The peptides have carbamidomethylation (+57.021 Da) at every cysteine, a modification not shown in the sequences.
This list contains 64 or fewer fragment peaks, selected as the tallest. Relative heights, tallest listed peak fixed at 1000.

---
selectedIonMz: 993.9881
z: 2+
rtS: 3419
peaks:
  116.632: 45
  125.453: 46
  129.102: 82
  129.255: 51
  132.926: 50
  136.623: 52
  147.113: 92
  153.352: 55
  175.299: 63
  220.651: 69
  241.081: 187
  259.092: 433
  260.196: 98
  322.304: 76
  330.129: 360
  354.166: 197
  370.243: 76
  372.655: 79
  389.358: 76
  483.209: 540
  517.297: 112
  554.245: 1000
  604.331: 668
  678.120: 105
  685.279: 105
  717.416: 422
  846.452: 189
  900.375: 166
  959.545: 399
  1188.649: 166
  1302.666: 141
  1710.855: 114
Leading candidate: [-17.0265]-QLEEAMNTQLELSEQLK (0.99)
Modified residues: cyclisation to pyroglutamate on the N-terminus | Share of listed intensity explained: 84% | Bond coverage: 13 of 16 | Organism: Homo sapiens | Measured neutral mass: 1985.962 Da | Stretches of unproven order: Q1-E3, E14-Q15
Peak annotations: 129.102 = y1-H2O; 147.113 = y1; 241.081 = int(EE-H2O); 259.092 = int(EE); 260.196 = y2; 330.129 = int(EEA); 354.166 = b3; 370.243 = y3-H2O; 483.209 = b4; 517.297 = y4; 554.245 = b5; 604.331 = y5; 685.279 = b6; 717.416 = y6; 846.452 = y7; 900.375 = b8; 959.545 = y8; 1188.649 = y10

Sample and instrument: Origin (species): Homo sapiens. Protein digestion was performed with trypsin. Peptides were fragmented with HCD.